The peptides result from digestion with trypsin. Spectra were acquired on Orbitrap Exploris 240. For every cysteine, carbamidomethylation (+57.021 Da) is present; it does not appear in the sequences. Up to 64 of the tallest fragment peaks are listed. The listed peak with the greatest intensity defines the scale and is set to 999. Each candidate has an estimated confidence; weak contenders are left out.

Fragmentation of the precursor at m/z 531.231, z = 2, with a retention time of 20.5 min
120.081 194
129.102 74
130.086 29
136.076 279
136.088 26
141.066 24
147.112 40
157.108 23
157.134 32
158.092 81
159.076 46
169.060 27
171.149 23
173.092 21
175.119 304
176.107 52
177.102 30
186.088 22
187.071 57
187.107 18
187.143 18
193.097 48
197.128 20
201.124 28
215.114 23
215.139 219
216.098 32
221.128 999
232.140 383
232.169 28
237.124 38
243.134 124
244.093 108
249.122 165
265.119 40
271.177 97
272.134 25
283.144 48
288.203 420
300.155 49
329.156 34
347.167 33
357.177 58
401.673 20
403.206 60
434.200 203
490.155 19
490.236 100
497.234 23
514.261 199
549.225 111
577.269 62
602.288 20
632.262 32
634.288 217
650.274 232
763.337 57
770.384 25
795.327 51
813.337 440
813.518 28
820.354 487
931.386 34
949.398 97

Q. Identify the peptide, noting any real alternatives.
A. TFYTDSN[Deamidated]GR
Confidence in the match: 99%
Also possible: none

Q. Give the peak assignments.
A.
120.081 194 imm F
129.102 74 n/a
130.086 29 n/a
136.076 279 imm Y
136.088 26 n/a
141.066 24 n/a
147.112 40 n/a
157.108 23 y1-H2O
157.134 32 n/a
158.092 81 y1-NH3
159.076 46 n/a
169.060 27 n/a
171.149 23 n/a
173.092 21 n/a
175.119 304 y1
176.107 52 n/a
177.102 30 n/a
186.088 22 n/a
187.071 57 n/a
187.107 18 n/a
187.143 18 n/a
193.097 48 n/a
197.128 20 n/a
201.124 28 n/a
215.114 23 y2-NH3
215.139 219 n/a
216.098 32 n/a
221.128 999 a2
232.140 383 y2
232.169 28 n/a
237.124 38 internal YT-CO
243.134 124 n/a
244.093 108 n/a
249.122 165 b2
265.119 40 internal YT
271.177 97 n/a
272.134 25 n/a
283.144 48 n/a
288.203 420 n/a
300.155 49 n/a
329.156 34 y3-H2O
347.167 33 y3
357.177 58 n/a
401.673 20 n/a
403.206 60 n/a
434.200 203 y4
490.155 19 n/a
490.236 100 n/a
497.234 23 n/a
514.261 199 n/a
549.225 111 y5
577.269 62 n/a
602.288 20 n/a
632.262 32 y6-H2O
634.288 217 n/a
650.274 232 y6
763.337 57 n/a
770.384 25 n/a
795.327 51 y7-H2O
813.337 440 y7
813.518 28 n/a
820.354 487 n/a
931.386 34 n/a
949.398 97 n/a

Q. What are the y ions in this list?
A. y1, y2, y3, y4, y5, y6 and y7.